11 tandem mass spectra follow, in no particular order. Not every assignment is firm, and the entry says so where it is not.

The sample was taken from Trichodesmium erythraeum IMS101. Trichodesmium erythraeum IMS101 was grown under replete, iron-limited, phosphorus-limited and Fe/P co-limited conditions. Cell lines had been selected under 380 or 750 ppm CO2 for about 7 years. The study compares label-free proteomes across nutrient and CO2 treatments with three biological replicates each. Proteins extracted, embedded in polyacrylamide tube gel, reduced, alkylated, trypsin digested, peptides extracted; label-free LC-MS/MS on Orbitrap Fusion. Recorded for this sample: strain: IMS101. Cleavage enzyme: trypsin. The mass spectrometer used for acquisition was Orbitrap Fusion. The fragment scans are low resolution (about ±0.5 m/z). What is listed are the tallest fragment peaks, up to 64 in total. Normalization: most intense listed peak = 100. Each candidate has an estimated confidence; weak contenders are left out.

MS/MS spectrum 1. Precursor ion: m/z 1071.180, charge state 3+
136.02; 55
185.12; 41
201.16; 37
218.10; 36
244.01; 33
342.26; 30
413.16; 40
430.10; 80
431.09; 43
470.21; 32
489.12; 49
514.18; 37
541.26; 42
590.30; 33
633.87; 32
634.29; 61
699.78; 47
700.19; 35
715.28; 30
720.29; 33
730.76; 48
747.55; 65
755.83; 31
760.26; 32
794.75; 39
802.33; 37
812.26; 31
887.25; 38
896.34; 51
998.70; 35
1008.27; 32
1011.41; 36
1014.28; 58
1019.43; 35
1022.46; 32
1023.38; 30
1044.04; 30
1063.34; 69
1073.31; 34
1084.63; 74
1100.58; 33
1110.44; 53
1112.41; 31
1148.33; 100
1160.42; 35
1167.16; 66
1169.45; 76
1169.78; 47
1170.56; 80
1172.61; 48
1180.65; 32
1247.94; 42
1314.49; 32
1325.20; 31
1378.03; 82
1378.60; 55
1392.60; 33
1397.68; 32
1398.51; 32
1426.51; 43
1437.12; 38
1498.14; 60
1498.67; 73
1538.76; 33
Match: IVIGEGERDEAPMLYIGEEVGIC[Carbamidomethyl]TQPDAK with a sodium ion in place of a proton (+21.982 Da) (unlocalised) [toss-up]
Explained peaks:
136.02; 55 imm(Y)
185.12; 41 a2
201.16; 37 none
218.10; 36 y2
244.01; 33 none
342.26; 30 none
413.16; 40 none
430.10; 80 none
431.09; 43 none
470.21; 32 none
489.12; 49 none
514.18; 37 none
541.26; 42 none
590.30; 33 none
633.87; 32 b12(2+)
634.29; 61 none
699.78; 47 none
700.19; 35 none
715.28; 30 none
720.29; 33 none
730.76; 48 none
747.55; 65 none
755.83; 31 b14(2+)
760.26; 32 none
794.75; 39 none
802.33; 37 none
812.26; 31 none
887.25; 38 none
896.34; 51 none
998.70; 35 none
1008.27; 32 none
1011.41; 36 y9
1014.28; 58 none
1019.43; 35 none
1022.46; 32 y18(2+)
1023.38; 30 none
1044.04; 30 none
1063.34; 69 none
1073.31; 34 none
1084.63; 74 none
1100.58; 33 none
1110.44; 53 y10
1112.41; 31 none
1148.33; 100 none
1160.42; 35 none
1167.16; 66 none
1169.45; 76 b11
1169.78; 47 none
1170.56; 80 none
1172.61; 48 none
1180.65; 32 none
1247.94; 42 none
1314.49; 32 none
1325.20; 31 none
1378.03; 82 none
1378.60; 55 none
1392.60; 33 none
1397.68; 32 b13
1398.51; 32 b13 isotope
1426.51; 43 none
1437.12; 38 none
1498.14; 60 b27(2+)
1498.67; 73 none
1538.76; 33 y14

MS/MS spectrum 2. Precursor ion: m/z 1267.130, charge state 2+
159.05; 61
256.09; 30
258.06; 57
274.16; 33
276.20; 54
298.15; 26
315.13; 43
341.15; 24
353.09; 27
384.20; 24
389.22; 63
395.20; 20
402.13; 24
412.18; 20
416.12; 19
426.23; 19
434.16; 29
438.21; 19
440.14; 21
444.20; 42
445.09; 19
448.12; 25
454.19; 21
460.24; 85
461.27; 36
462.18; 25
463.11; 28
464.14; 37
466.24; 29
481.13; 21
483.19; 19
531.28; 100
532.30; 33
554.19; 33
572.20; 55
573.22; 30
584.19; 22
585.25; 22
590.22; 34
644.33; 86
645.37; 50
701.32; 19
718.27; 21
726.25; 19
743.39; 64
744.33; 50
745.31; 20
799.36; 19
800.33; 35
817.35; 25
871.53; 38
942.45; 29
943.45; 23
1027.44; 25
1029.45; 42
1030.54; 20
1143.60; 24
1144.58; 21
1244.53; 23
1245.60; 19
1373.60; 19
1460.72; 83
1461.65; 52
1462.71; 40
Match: TSSWQN[Deamidated]GPTISETNSAQVLAALEK [very likely]; or TSSWQNGPTISETNSAQVLAALEK isolated at M+1 [long shot]
Modifications: deamidation on N6 | Formula: C108H173N29O41 | Calculated monoisotopic mass: 2532.2344 Da | Bonds covered: 14 of 23 | Taxon: Trichodesmium erythraeum
Explained peaks, taking the likeliest candidate:
159.05; 61 imm(W)
256.09; 30 none
258.06; 57 b3-18
274.16; 33 none
276.20; 54 y2
298.15; 26 none
315.13; 43 none
341.15; 24 none
353.09; 27 none
384.20; 24 none
389.22; 63 y3
395.20; 20 none
402.13; 24 none
412.18; 20 none
416.12; 19 none
426.23; 19 none
434.16; 29 a4
438.21; 19 none
440.14; 21 none
444.20; 42 b4-18
445.09; 19 none
448.12; 25 none
454.19; 21 none
460.24; 85 y4
461.27; 36 none
462.18; 25 b4
463.11; 28 none
464.14; 37 none
466.24; 29 none
481.13; 21 none
483.19; 19 none
531.28; 100 y5
532.30; 33 y5 isotope
554.19; 33 none
572.20; 55 b5-18
573.22; 30 none
584.19; 22 none
585.25; 22 none
590.22; 34 b5
644.33; 86 y6
645.37; 50 none
701.32; 19 none
718.27; 21 none
726.25; 19 none
743.39; 64 y7
744.33; 50 none
745.31; 20 none
799.36; 19 none
800.33; 35 none
817.35; 25 none
871.53; 38 y8
942.45; 29 y9 or b9-18
943.45; 23 none
1027.44; 25 none
1029.45; 42 y10
1030.54; 20 y10 isotope
1143.60; 24 y11
1144.58; 21 y11 isotope
1244.53; 23 y12
1245.60; 19 y12 isotope
1373.60; 19 y13
1460.72; 83 y14
1461.65; 52 y14 isotope
1462.71; 40 none

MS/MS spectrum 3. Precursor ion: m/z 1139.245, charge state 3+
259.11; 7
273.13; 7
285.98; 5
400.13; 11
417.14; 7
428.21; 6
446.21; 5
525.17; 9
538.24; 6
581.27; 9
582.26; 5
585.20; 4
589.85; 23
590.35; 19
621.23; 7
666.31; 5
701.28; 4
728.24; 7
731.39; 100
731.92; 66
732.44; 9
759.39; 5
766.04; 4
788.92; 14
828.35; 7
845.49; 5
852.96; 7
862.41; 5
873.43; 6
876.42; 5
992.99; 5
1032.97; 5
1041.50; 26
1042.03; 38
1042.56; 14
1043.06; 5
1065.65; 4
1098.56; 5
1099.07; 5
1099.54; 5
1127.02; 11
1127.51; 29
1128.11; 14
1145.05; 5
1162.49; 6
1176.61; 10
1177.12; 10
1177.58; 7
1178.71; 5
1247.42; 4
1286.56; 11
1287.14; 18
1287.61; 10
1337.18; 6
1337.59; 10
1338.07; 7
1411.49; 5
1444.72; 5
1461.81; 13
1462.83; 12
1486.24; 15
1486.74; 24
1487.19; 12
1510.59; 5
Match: GSNWPSNTGYVGNPGGFFN[Deamidated]GLLPPRPSVIGVTR [very likely]
Modifications: deamidation on N19 | Formula: C155H231N43O45 | Calculated monoisotopic mass: 3414.7109 Da | Bonds covered: 15 of 32 | Taxon: Trichodesmium erythraeum
Explained peaks:
259.11; 7 none
273.13; 7 y5(2+)
285.98; 5 none
400.13; 11 none
417.14; 7 a4
428.21; 6 b4-17
446.21; 5 none
525.17; 9 b5-17
538.24; 6 none
581.27; 9 none
582.26; 5 none
585.20; 4 none
589.85; 23 y11(2+)
590.35; 19 none
621.23; 7 none
666.31; 5 none
701.28; 4 none
728.24; 7 none
731.39; 100 y7
731.92; 66 y14(2+)
732.44; 9 none
759.39; 5 none
766.04; 4 none
788.92; 14 y15(2+)
828.35; 7 y8
845.49; 5 none
852.96; 7 none
862.41; 5 y16(2+)
873.43; 6 none
876.42; 5 none
992.99; 5 y19(2+)
1032.97; 5 none
1041.50; 26 none
1042.03; 38 y20(2+)
1042.56; 14 none
1043.06; 5 none
1065.65; 4 none
1098.56; 5 y21(2+)
1099.07; 5 none
1099.54; 5 none
1127.02; 11 none
1127.51; 29 y22(2+)
1128.11; 14 none
1145.05; 5 none
1162.49; 6 none
1176.61; 10 y23(2+)
1177.12; 10 none
1177.58; 7 none
1178.71; 5 none
1247.42; 4 none
1286.56; 11 none
1287.14; 18 y25(2+)
1287.61; 10 none
1337.18; 6 none
1337.59; 10 y26(2+)
1338.07; 7 none
1411.49; 5 none
1444.72; 5 none
1461.81; 13 y14
1462.83; 12 y14 isotope
1486.24; 15 none
1486.74; 24 y29(2+)
1487.19; 12 none
1510.59; 5 none

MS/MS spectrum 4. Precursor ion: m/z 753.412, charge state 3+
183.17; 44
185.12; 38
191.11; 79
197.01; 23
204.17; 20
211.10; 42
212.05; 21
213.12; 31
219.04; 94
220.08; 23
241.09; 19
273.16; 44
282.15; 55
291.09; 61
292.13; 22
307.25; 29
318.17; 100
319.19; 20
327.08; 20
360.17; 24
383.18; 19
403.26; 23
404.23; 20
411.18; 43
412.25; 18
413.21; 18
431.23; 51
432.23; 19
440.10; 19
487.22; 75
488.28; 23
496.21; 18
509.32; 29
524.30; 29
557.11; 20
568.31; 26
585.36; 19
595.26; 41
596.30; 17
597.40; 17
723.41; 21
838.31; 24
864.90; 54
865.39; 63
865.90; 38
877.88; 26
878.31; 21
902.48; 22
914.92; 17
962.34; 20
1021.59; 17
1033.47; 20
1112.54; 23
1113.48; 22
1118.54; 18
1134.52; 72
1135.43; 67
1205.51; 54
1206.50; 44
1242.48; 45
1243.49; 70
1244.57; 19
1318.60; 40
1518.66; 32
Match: not identified

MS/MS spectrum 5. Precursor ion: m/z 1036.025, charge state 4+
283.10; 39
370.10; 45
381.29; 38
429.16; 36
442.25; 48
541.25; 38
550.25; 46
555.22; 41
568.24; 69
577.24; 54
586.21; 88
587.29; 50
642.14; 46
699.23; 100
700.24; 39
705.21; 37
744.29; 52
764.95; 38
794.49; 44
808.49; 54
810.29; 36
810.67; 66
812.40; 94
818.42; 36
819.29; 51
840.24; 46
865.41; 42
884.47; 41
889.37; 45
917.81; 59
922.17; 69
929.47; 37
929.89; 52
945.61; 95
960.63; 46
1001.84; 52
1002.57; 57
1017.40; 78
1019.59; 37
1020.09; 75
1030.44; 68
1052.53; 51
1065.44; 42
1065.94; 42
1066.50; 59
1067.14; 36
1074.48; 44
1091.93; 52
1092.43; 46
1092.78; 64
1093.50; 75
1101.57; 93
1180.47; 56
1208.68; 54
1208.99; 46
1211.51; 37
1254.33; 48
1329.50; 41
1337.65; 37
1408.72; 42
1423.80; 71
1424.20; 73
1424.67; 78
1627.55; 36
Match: unidentified

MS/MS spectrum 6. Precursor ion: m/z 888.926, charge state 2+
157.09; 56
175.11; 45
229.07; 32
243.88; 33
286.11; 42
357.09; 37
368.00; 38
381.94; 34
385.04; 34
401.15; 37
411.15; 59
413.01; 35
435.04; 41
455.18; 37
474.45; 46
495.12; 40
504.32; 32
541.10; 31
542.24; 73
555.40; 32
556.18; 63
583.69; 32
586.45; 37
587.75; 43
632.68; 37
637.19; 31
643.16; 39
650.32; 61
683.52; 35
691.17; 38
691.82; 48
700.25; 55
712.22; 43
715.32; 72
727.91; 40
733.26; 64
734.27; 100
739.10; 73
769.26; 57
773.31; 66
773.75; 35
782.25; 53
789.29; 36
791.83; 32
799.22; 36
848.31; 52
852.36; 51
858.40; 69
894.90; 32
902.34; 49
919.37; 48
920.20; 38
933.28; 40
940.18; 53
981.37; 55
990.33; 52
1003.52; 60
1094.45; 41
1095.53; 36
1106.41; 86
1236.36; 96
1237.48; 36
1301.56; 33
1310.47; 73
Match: LANELMDAAN[Deamidated]ETGSAIR [toss-up]
Explained peaks:
157.09; 56 a2 or y1-18
175.11; 45 y1
229.07; 32 none
243.88; 33 none
286.11; 42 none
357.09; 37 none
368.00; 38 none
381.94; 34 none
385.04; 34 none
401.15; 37 none
411.15; 59 none
413.01; 35 none
435.04; 41 none
455.18; 37 none
474.45; 46 none
495.12; 40 none
504.32; 32 none
541.10; 31 b5
542.24; 73 none
555.40; 32 none
556.18; 63 none
583.69; 32 none
586.45; 37 none
587.75; 43 none
632.68; 37 none
637.19; 31 none
643.16; 39 none
650.32; 61 none
683.52; 35 none
691.17; 38 none
691.82; 48 none
700.25; 55 none
712.22; 43 none
715.32; 72 none
727.91; 40 none
733.26; 64 y7
734.27; 100 none
739.10; 73 none
769.26; 57 b7-18
773.31; 66 none
773.75; 35 none
782.25; 53 none
789.29; 36 none
791.83; 32 none
799.22; 36 none
848.31; 52 y8
852.36; 51 none
858.40; 69 b8
894.90; 32 none
902.34; 49 none
919.37; 48 y9
920.20; 38 none
933.28; 40 none
940.18; 53 none
981.37; 55 none
990.33; 52 y10
1003.52; 60 none
1094.45; 41 none
1095.53; 36 none
1106.41; 86 none
1236.36; 96 y12
1237.48; 36 y12 isotope
1301.56; 33 none
1310.47; 73 none

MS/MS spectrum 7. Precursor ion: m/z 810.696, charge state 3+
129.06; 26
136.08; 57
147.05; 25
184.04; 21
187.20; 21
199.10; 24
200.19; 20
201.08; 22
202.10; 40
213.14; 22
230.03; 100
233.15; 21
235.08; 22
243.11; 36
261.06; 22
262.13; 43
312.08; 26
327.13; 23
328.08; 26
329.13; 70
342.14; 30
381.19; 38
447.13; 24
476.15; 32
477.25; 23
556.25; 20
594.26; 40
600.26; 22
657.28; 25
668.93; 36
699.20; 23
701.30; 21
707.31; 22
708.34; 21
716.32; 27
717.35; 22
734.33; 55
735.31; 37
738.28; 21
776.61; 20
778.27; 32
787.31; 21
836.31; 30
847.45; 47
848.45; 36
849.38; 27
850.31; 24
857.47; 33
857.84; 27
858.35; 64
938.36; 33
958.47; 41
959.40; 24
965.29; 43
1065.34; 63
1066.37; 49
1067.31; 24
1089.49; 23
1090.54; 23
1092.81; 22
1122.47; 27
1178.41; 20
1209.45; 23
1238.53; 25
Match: NDVNLC[Carbamidomethyl]PDDLYNQIEETIDK and a sodium ion in place of a proton (+21.982 Da), position not fixed by the fragments [very likely]
Taxon: Trichodesmium erythraeum
Explained peaks:
129.06; 26 y1-18
136.08; 57 imm(Y)
147.05; 25 y1
184.04; 21 none
187.20; 21 none
199.10; 24 none
200.19; 20 none
201.08; 22 none
202.10; 40 a2
213.14; 22 none
230.03; 100 b2
233.15; 21 none
235.08; 22 none
243.11; 36 none
261.06; 22 none
262.13; 43 y2
312.08; 26 b3-17
327.13; 23 none
328.08; 26 none
329.13; 70 b3
342.14; 30 none
381.19; 38 none
447.13; 24 none
476.15; 32 y4
477.25; 23 none
556.25; 20 b5
594.26; 40 none
600.26; 22 none
657.28; 25 none
668.93; 36 none
699.20; 23 b6-17
701.30; 21 none
707.31; 22 none
708.34; 21 none
716.32; 27 b6
717.35; 22 none
734.33; 55 y6
735.31; 37 none
738.28; 21 none
776.61; 20 none
778.27; 32 none
787.31; 21 none
836.31; 30 none
847.45; 47 y7
848.45; 36 none
849.38; 27 none
850.31; 24 none
857.47; 33 none
857.84; 27 none
858.35; 64 y14(2+)
938.36; 33 y15(2+)
958.47; 41 y8-17
959.40; 24 y8-17 isotope
965.29; 43 none
1065.34; 63 b9
1066.37; 49 b9 isotope
1067.31; 24 none
1089.49; 23 y9
1090.54; 23 none
1092.81; 22 none
1122.47; 27 none
1178.41; 20 b10
1209.45; 23 none
1238.53; 25 none

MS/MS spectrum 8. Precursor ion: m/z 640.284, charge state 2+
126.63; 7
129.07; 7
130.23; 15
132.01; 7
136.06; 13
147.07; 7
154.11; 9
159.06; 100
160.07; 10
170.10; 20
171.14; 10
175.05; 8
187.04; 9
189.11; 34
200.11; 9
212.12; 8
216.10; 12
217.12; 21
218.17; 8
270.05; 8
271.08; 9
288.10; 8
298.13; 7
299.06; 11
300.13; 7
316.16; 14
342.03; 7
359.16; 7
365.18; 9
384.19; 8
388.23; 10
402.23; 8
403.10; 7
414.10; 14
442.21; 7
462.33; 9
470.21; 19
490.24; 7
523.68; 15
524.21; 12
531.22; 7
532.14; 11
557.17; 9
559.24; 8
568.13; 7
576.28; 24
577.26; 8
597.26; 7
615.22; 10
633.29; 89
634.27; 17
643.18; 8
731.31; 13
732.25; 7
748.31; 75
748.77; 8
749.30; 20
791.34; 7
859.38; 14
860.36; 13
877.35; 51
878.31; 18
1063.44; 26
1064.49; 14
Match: SEWEN[Deamidated]GPNFAK [very likely]; or SEWENGPN[Deamidated]FAK [long shot]
The peaks do not settle the modification site.
Modifications: deamidation on N5 | Formula: C57H78N14O20 | Calculated monoisotopic mass: 1278.5517 Da | Bonds covered: 7 of 10 | Taxon: Trichodesmium erythraeum
Explained peaks, taking the likeliest candidate:
126.63; 7 none
129.07; 7 y1-18
130.23; 15 none
132.01; 7 none
136.06; 13 none
147.07; 7 y1
154.11; 9 none
159.06; 100 imm(W)
160.07; 10 none
170.10; 20 none
171.14; 10 none
175.05; 8 none
187.04; 9 none
189.11; 34 a2
200.11; 9 y2-18
212.12; 8 none
216.10; 12 none
217.12; 21 b2
218.17; 8 none
270.05; 8 none
271.08; 9 none
288.10; 8 none
298.13; 7 none
299.06; 11 none
300.13; 7 none
316.16; 14 none
342.03; 7 none
359.16; 7 none
365.18; 9 y3
384.19; 8 none
388.23; 10 none
402.23; 8 none
403.10; 7 b3
414.10; 14 none
442.21; 7 none
462.33; 9 none
470.21; 19 none
490.24; 7 none
523.68; 15 none
524.21; 12 none
531.22; 7 none
532.14; 11 b4
557.17; 9 none
559.24; 8 y5-17
568.13; 7 none
576.28; 24 y5
577.26; 8 y5 isotope
597.26; 7 none
615.22; 10 none
633.29; 89 y6
634.27; 17 y6 isotope
643.18; 8 none
731.31; 13 y7-17
732.25; 7 y7-17 isotope
748.31; 75 y7
748.77; 8 none
749.30; 20 none
791.34; 7 none
859.38; 14 y8-18
860.36; 13 none
877.35; 51 y8
878.31; 18 y8 isotope
1063.44; 26 y9
1064.49; 14 y9 isotope

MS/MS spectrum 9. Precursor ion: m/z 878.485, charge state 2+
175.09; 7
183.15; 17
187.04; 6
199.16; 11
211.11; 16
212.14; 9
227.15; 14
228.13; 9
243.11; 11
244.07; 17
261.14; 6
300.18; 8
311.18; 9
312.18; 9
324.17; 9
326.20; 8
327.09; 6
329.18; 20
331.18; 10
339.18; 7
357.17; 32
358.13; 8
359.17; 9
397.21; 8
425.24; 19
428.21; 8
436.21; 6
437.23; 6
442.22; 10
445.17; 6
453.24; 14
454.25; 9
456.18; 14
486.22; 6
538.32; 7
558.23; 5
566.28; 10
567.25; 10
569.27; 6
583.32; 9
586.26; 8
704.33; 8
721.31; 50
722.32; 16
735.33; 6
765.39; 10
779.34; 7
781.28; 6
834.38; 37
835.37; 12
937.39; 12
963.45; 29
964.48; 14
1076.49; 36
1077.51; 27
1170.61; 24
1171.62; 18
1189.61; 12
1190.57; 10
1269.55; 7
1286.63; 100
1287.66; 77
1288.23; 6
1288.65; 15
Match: LGGELPILELPTNFSR [near certain]
Modifications: none | Formula: C80H130N20O24 | Calculated monoisotopic mass: 1754.9567 Da | Bonds covered: 9 of 15 | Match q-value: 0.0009 | Taxon: Trichodesmium erythraeum
Explained peaks:
175.09; 7 y1
183.15; 17 none
187.04; 6 none
199.16; 11 none
211.11; 16 b3-17
212.14; 9 none
227.15; 14 none
228.13; 9 b3
243.11; 11 none
244.07; 17 y2-18
261.14; 6 none
300.18; 8 none
311.18; 9 none
312.18; 9 none
324.17; 9 none
326.20; 8 none
327.09; 6 none
329.18; 20 a4
331.18; 10 none
339.18; 7 b4-18
357.17; 32 b4
358.13; 8 b4 isotope
359.17; 9 none
397.21; 8 none
425.24; 19 none
428.21; 8 none
436.21; 6 none
437.23; 6 none
442.22; 10 a5
445.17; 6 none
453.24; 14 b5-17
454.25; 9 none
456.18; 14 none
486.22; 6 none
538.32; 7 none
558.23; 5 none
566.28; 10 none
567.25; 10 b6
569.27; 6 none
583.32; 9 none
586.26; 8 y10-18(2+)
704.33; 8 y6-17
721.31; 50 y6
722.32; 16 y6 isotope
735.33; 6 none
765.39; 10 y13(2+) or a8
779.34; 7 none
781.28; 6 none
834.38; 37 y7
835.37; 12 y7 isotope
937.39; 12 none
963.45; 29 y8
964.48; 14 y8 isotope
1076.49; 36 y9
1077.51; 27 y9 isotope
1170.61; 24 none
1171.62; 18 none
1189.61; 12 y10
1190.57; 10 y10 isotope
1269.55; 7 y11-17
1286.63; 100 y11
1287.66; 77 y11 isotope
1288.23; 6 none
1288.65; 15 none

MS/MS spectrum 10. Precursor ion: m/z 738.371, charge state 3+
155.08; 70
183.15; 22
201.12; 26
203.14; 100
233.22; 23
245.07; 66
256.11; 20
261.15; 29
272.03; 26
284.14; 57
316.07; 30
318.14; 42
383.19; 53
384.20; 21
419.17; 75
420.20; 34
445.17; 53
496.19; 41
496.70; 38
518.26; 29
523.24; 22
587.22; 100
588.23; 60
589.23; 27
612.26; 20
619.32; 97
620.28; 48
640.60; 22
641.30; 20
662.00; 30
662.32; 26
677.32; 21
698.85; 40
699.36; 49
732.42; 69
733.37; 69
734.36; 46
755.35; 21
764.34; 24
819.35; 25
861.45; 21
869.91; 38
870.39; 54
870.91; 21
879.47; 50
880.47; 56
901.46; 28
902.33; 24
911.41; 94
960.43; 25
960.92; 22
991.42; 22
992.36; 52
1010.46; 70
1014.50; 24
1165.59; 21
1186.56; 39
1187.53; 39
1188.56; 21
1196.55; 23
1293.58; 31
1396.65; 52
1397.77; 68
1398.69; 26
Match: VMPM[Oxidation]AEAAPLGDLFITVTGNK and a sodium ion in place of a proton (+21.982 Da), position not fixed by the fragments [likely]; or VM[Oxidation]PMAEAAPLGDLFITVTGNK with a sodium ion in place of a proton (+21.982 Da); the site is not settled [long shot]
The peaks do not settle the modification site.
Taxon: Trichodesmium erythraeum
Explained peaks, taking the likeliest candidate:
155.08; 70 none
183.15; 22 none
201.12; 26 none
203.14; 100 a2
233.22; 23 none
245.07; 66 none
256.11; 20 none
261.15; 29 y2
272.03; 26 none
284.14; 57 none
316.07; 30 none
318.14; 42 y3
383.19; 53 none
384.20; 21 none
419.17; 75 y4
420.20; 34 none
445.17; 53 none
496.19; 41 none
496.70; 38 none
518.26; 29 y5
523.24; 22 none
587.22; 100 none
588.23; 60 none
589.23; 27 none
612.26; 20 none
619.32; 97 y6
620.28; 48 y6 isotope
640.60; 22 none
641.30; 20 y12-18(2+)
662.00; 30 none
662.32; 26 none
677.32; 21 none
698.85; 40 none
699.36; 49 y13(2+)
732.42; 69 y7
733.37; 69 none
734.36; 46 none
755.35; 21 none
764.34; 24 none
819.35; 25 none
861.45; 21 none
869.91; 38 none
870.39; 54 y17(2+)
870.91; 21 none
879.47; 50 y8
880.47; 56 none
901.46; 28 none
902.33; 24 none
911.41; 94 none
960.43; 25 none
960.92; 22 none
991.42; 22 none
992.36; 52 y19(2+) or y9
1010.46; 70 none
1014.50; 24 none
1165.59; 21 none
1186.56; 39 y11
1187.53; 39 none
1188.56; 21 none
1196.55; 23 none
1293.58; 31 none
1396.65; 52 y13
1397.77; 68 none
1398.69; 26 none

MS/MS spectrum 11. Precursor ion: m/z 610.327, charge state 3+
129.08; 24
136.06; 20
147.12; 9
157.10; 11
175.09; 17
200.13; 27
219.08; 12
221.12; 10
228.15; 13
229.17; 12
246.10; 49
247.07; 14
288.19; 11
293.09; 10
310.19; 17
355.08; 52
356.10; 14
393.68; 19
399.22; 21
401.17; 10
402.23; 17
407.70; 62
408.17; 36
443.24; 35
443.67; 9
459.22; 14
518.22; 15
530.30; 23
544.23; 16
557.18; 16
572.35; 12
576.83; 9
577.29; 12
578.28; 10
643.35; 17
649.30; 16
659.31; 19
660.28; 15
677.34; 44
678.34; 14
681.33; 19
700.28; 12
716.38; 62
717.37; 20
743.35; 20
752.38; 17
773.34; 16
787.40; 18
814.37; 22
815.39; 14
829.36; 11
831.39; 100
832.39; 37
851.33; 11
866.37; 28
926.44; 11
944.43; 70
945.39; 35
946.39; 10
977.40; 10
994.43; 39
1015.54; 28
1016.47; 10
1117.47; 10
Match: KGTQYVHALN[Deamidated]GSGLAVGR [near certain]
Modifications: deamidation on N10 | Formula: C79H129N25O25 | Calculated monoisotopic mass: 1827.9591 Da | Bonds covered: 9 of 17 | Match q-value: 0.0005 | Taxon: Trichodesmium erythraeum
Explained peaks:
129.08; 24 none
136.06; 20 imm(Y)
147.12; 9 none
157.10; 11 y1-18
175.09; 17 y1
200.13; 27 none
219.08; 12 none
221.12; 10 none
228.15; 13 none
229.17; 12 none
246.10; 49 none
247.07; 14 none
288.19; 11 none
293.09; 10 none
310.19; 17 none
355.08; 52 none
356.10; 14 none
393.68; 19 none
399.22; 21 none
401.17; 10 none
402.23; 17 y4
407.70; 62 b7(2+)
408.17; 36 none
443.24; 35 b8(2+)
443.67; 9 none
459.22; 14 none
518.22; 15 none
530.30; 23 none
544.23; 16 none
557.18; 16 b10(2+)
572.35; 12 y6
576.83; 9 y12(2+) or b11-18(2+)
577.29; 12 none
578.28; 10 none
643.35; 17 none
649.30; 16 none
659.31; 19 y7
660.28; 15 none
677.34; 44 b6
678.34; 14 b6 isotope
681.33; 19 none
700.28; 12 none
716.38; 62 y8
717.37; 20 y8 isotope
743.35; 20 none
752.38; 17 none
773.34; 16 none
787.40; 18 none
814.37; 22 b7
815.39; 14 b7 isotope
829.36; 11 none
831.39; 100 y9
832.39; 37 y9 isotope
851.33; 11 none
866.37; 28 none
926.44; 11 y10-18
944.43; 70 y10
945.39; 35 y10 isotope
946.39; 10 none
977.40; 10 none
994.43; 39 none
1015.54; 28 y11
1016.47; 10 y11 isotope
1117.47; 10 none